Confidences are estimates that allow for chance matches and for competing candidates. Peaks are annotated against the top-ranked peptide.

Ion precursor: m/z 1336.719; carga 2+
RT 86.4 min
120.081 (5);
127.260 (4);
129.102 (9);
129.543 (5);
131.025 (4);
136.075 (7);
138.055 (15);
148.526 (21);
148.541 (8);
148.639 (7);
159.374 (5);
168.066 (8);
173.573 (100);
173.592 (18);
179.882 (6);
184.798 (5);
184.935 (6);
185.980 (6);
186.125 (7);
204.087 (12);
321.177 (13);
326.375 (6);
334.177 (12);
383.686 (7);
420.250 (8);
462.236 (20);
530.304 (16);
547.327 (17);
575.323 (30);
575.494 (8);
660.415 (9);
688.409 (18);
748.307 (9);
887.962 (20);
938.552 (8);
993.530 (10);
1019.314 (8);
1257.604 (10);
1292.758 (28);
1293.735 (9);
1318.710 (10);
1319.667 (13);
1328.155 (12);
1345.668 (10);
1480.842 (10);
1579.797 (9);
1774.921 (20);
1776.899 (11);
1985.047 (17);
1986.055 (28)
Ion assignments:
321.177 → y3+
420.250 → y4+
1774.921 → y18+
887.962 → y18++
1985.047 → y20+
334.177 → b3+
462.236 → b4+
575.323 → b5+
688.409 → b6+
129.102 → y1-H2O+
547.327 → a5+
660.415 → a6+
136.075 → imm Y
1986.055 → y20+ M+1
Match: YGIQILPLPVMGGQSQASDVVVVSSK
Probability: 90%
Formula: C119H198N30O37S; Matched intensity: 34%; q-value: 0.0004; Protein: Protein OS-9 (Os9, Q8K2C7); Position in protein: 41-66; Taxon: Mus musculus; Measured neutral mass: 2671.423 Da; Order taken from the database: Y1-I3, P7-L8, P9-V22, S24-K26

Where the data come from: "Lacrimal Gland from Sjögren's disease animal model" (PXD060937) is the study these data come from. This one is from Mus musculus. Lacrimal glands lysed in 8 M urea buffer, sonicated; 200 µg protein digested with trypsin/Lys-C on S-Trap; nanoLC (C18, 120 min gradient) on Orbitrap Fusion, DDA top-20 HCD, label-free quantitation. Sample details: material: lacrimal gland; strain: BALB/c; health: healthy control; time: 38 weeks of age; extract: urea lysate, S-Trap tryptic digest. The digest was prepared with trypsin. Recorded with HCD fragmentation (instrument: Orbitrap Fusion ETD).